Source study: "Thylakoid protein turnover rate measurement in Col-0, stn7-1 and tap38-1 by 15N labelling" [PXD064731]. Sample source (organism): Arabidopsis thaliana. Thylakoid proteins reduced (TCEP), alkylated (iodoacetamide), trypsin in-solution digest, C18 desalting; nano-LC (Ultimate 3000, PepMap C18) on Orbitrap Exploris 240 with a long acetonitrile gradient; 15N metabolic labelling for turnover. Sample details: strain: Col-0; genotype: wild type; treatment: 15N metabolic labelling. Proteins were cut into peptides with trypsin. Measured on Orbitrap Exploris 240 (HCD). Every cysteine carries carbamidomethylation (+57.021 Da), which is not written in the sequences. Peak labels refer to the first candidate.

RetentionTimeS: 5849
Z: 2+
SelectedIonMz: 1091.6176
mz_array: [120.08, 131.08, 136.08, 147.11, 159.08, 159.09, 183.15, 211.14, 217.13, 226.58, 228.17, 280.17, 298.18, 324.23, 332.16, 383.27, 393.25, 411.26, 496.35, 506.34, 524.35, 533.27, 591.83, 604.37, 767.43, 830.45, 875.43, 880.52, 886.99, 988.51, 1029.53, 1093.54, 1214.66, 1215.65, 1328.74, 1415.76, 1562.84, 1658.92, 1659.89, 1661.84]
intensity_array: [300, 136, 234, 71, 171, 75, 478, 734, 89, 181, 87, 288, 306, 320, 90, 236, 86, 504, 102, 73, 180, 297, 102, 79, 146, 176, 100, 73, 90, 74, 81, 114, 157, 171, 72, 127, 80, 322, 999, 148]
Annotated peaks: y1 +K at 147.11; y6 at 604.37; y7 +Y at 767.43; y8 +L at 880.52; b3 +LSP at 298.18; b4 +L at 411.26; b5 +L at 524.35; y2-H2O at 228.17; b3-H2O at 280.17; b4-H2O at 393.25; b5-H2O at 506.34; a4 at 383.27; a5 at 496.35; PLL internal at 324.23; PFS internal at 332.16; imm F at 120.08; imm Y at 136.08
Shortlist:
1. LSPLLPFSLGNYLYGLTSVK: 0.85
Elemental formula: C105H164N22O28; Calculated mass: 2181.2085 Da; Mass error: +5.5 ppm; Share of listed intensity explained: 39%; Bonds covered: 7 of 19; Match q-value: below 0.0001; Measured neutral mass: 2181.221 Da; Residues whose order the peaks leave open: L1-P3, P6-Y12, G15-V19